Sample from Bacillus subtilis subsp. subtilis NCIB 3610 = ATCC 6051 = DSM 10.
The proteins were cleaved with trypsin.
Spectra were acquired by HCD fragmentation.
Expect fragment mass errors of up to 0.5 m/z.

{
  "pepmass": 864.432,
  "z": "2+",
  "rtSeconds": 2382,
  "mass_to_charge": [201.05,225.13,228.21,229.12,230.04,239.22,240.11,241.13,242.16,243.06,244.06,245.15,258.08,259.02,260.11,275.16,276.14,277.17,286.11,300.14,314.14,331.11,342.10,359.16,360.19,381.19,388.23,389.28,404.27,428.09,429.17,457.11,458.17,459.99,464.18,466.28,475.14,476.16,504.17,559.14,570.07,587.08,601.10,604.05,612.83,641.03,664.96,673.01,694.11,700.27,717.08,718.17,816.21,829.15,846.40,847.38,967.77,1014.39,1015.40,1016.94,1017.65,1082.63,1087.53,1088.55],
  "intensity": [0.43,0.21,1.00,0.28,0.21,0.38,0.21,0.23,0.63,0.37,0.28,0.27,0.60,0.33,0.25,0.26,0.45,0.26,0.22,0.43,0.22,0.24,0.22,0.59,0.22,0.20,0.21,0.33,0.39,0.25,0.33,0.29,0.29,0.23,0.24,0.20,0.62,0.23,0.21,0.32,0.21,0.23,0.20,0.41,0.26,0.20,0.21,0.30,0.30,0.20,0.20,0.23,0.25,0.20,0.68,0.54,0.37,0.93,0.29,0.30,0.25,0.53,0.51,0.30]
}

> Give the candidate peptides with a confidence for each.
INMLNQPEFHDITR (prob. 0.99)

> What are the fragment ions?
b2+ 228.21; y2+ 276.14; a3+ 331.11; b3-NH3+ 342.10; b3+ 359.16; y3+ 389.28; y4+ 504.17; b10++ 612.83; y8+ 1014.39; y8+ iso1 1015.40; b9+ 1087.53; b9+ iso1 1088.55

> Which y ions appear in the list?
y2, y3, y4 and y8.

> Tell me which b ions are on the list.
b2, b3, b9 and b10.

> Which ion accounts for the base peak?
The peak at m/z 228.21 comes from b2+, that is, the first 2 residues (IN), charge 1+.

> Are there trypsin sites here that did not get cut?
No missed sites.